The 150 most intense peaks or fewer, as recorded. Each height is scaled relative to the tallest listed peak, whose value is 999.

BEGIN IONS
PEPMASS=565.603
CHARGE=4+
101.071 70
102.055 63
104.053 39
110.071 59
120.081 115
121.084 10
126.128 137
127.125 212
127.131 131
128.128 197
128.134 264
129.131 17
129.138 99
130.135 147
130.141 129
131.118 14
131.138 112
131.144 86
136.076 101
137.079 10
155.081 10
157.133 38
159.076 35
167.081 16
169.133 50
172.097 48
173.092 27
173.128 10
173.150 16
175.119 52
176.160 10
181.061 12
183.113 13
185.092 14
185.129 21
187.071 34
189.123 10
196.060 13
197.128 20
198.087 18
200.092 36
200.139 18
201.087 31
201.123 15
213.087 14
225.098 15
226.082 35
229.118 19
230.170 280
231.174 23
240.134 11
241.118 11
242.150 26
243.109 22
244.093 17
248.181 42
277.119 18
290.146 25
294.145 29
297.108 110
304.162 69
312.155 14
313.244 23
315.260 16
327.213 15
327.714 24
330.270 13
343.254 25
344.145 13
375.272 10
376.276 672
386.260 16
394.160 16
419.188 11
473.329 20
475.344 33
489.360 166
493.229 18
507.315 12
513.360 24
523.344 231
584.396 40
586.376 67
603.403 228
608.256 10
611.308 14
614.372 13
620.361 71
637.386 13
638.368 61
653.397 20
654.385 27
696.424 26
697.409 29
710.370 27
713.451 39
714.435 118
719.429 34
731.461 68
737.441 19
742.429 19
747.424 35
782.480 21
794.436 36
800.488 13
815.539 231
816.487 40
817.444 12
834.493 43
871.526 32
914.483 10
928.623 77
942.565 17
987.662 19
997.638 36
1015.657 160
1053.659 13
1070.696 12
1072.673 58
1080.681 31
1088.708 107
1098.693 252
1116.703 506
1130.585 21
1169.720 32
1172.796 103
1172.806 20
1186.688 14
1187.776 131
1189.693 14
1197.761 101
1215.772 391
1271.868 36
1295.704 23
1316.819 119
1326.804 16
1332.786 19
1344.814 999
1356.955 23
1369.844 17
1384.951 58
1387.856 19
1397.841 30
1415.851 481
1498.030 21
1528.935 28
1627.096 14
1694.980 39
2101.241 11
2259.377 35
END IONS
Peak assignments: b8 = 1344.814 | y1 = 376.276 | b6 = 1116.703 | b9 = 1415.851 | b7 = 1215.772 | whole tag = 230.170 | reporter ion = 128.134 | b6-18 = 1098.693 | b3 = 815.539 | y3 = 603.403 | reporter ion = 127.125 | reporter ion = 128.128 | y2 = 489.360 | b5 = 1015.657 | reporter ion = 130.135 | reporter ion = 126.128 | reporter ion = 127.131 | a7 = 1187.776 | reporter ion = 130.141 | a8 = 1316.819 | y4-17 = 714.435 | reporter ion = 131.138 | a6 = 1088.708 | b7-18 = 1197.761 | reporter ion = 129.138 | reporter ion = 131.144 | b4 = 928.623 | Imm-Q = 101.071 | y4 = 731.461 | y3-17 = 586.376 | Imm-E = 102.055 | y4-18 = 713.451 | internal-AL-28 = 157.133 | b5-18 = 997.638 | precursor = 2259.377 | internal-EA = 201.087 | b9-18 = 1397.841 | b10 = 1528.935 | internal-EA-28 = 173.092 | internal-LQ = 242.150 | b1 = 343.254 | whole tag isotope = 231.174 | internal-QN = 243.109 | internal-AL = 185.129 | a9 = 1387.856 | internal-DL = 229.118 | a5 = 987.662 | b13^2+ = 942.565 | reporter ion = 129.131 | b8-18 = 1326.804 | a1 = 315.260 | internal-LS = 201.123 | internal-LS-18 = 183.113 | internal-LS-28 = 173.128
Peptide candidates:
1. (+229.16)-IK(+229.16)DLSTVEALQNLK(+229.16) (99%)
Molecular formula: C93[13C]12H182N21[15N]3O29
Calculated mass: 2258.3818 Da
Source protein: Acidic leucine-rich nuclear phosphoprotein 32 family member E (ANP32E, Q9BTT0)
Position in protein: 100-113
Measured neutral mass: 2258.383 Da
Order not shown by the fragments: K2-D3

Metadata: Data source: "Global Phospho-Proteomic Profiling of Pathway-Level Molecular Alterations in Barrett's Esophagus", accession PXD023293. Taxon: Homo sapiens. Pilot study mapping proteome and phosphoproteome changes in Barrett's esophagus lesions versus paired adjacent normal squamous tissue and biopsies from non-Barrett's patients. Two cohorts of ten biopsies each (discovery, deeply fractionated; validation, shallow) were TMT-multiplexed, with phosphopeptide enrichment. The proteins were cleaved with trypsin. Data were collected on Q Exactive HF-X. The software merged each recognised isotope cluster into one peak at charge 1.